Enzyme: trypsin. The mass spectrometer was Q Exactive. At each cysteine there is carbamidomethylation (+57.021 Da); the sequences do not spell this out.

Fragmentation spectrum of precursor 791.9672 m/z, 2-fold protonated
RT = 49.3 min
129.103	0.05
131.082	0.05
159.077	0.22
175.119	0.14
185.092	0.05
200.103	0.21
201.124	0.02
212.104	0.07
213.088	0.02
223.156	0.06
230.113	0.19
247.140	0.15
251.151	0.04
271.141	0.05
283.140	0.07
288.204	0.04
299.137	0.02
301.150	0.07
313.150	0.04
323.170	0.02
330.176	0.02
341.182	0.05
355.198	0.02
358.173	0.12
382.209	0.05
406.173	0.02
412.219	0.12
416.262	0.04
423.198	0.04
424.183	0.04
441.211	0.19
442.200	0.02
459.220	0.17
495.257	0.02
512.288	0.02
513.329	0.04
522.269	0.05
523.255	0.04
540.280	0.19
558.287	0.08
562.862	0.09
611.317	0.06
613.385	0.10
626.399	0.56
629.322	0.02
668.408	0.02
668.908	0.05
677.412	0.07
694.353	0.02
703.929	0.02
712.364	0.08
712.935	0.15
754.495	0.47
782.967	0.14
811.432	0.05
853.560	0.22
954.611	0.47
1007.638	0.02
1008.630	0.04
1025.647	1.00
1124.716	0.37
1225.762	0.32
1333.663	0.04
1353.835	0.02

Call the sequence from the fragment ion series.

Precursor record: m/z 791.9672 | charge 2+ | neutral mass 1581.920 Da.

y ladder, read from the C-terminal end, beginning with water plus a proton (19.018):
y1 175.119: +156.101 = R
y2 288.204: +113.085 = L/I
y3 416.262: +128.058 = Q
y5 626.399: +210.137 = a gap that could be L/I + P
y6 754.495: +128.096 = K
y7 853.560: +99.065 = V
y8 954.611: +101.051 = T
y9 1025.647: +71.036 = A
y10 1124.716: +99.069 = V
y11 1225.762: +101.046 = T
End of the y ladder to MH+: 357.17 = a gap, left open

b series from the N-terminal end, starting value H+ (1.007):
b2 159.077: +158.070 = a gap that could be A + S, or G + T
b3 230.113: +71.036 = A
b4 358.173: +128.060 = Q
b5 459.220: +101.047 = T
b6 558.287: +99.067 = V
b7 629.322: +71.035 = A

Putting the steps together: [158.070 Da]AQTVATVK[210.137 Da]QLR. This is not a full sequence. Any L could be I.

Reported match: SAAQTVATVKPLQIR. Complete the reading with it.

SA weighs 158.069, for the gap of 158.070.
PL weighs 210.137, for the gap of 210.137.
Calculated mass 1581.920 Da; observed 1581.920 Da.

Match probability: 0.99
Peak assignments:
* 131.082 = a2
* 159.077 = b2
* 175.119 = y1
* 200.103 = AQ internal
* 201.124 = TV internal
* 212.104 = b3-18
* 230.113 = b3
* 271.141 = AAQ internal
* 283.140 = AQT-18 internal
* 288.204 = y2
* 301.150 = AQT internal
* 330.176 = a4
* 358.173 = b4
* 416.262 = y3
* 441.211 = b5-18
* 459.220 = b5
* 513.329 = y9^2
* 540.280 = b6-18
* 558.287 = b6
* 562.862 = y10^2
* 611.317 = b7-18
* 613.385 = y11^2
* 626.399 = y5
* 629.322 = b7
* 668.408 = y12-18^2
* 668.908 = y12-17^2
* 677.412 = y12^2
* 703.929 = y13-18^2
* 712.364 = b8-18
* 712.935 = y13^2
* 754.495 = y6
* 782.967 = precursor-18^2
* 811.432 = b9-18
* 853.560 = y7
* 954.611 = y8
* 1007.638 = y9-18
* 1008.630 = y9-17
* 1025.647 = y9
* 1124.716 = y10
* 1225.762 = y11